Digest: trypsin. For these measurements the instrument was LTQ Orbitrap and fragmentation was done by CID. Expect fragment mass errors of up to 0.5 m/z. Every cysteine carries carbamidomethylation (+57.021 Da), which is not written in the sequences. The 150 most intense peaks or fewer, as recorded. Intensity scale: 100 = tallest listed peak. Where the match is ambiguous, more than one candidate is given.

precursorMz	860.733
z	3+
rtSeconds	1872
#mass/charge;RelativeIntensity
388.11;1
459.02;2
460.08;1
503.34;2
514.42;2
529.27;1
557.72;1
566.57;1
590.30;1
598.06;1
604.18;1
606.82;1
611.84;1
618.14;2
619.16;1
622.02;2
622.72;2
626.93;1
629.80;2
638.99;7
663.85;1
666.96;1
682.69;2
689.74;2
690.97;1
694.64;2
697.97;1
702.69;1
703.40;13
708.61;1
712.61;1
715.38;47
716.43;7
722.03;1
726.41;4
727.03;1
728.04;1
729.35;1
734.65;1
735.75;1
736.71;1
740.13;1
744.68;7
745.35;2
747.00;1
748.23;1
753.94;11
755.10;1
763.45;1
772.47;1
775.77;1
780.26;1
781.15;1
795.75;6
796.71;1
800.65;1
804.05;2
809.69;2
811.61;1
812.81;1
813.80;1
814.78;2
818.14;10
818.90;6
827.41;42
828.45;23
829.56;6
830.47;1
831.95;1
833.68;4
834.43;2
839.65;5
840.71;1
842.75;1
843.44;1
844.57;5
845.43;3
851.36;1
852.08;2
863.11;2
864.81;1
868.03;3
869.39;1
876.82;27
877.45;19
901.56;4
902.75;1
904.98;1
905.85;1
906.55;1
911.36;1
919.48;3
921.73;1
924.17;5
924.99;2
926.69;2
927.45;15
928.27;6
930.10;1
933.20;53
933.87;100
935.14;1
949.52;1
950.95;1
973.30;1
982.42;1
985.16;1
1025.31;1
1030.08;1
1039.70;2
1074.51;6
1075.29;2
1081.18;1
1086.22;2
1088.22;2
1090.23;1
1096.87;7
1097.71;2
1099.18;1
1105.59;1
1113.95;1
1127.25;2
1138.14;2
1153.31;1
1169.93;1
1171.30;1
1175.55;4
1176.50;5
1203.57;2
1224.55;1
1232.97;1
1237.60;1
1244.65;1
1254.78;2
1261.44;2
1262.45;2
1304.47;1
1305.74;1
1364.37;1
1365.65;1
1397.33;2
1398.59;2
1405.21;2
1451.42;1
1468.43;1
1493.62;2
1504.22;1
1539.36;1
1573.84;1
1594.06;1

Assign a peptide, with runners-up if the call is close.
GAAKHEADM[Oxidation]EGYETFVIPDDVGGR
Probability: 0.99

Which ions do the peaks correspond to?
933.87 (b17^2); 715.38 (y7); 827.41 (y15^2 or b15^2); 876.82 (b16^2); 828.45 (y8); 927.45 (y9); 703.40 (b13^2); 753.94 (b14^2); 818.14 (y22^3 or b15-H2O^2); 1096.87 (b20^2); 638.99 (b12^2); 716.43 (y7 isotope); 1074.51 (y10); 829.56 (y8 isotope); 928.27 (y9 isotope); 868.03 (b16-H2O^2); 503.34 (y5)

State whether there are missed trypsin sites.
1, namely after K4.

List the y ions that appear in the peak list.
y5, y7, y8, y9 and y10.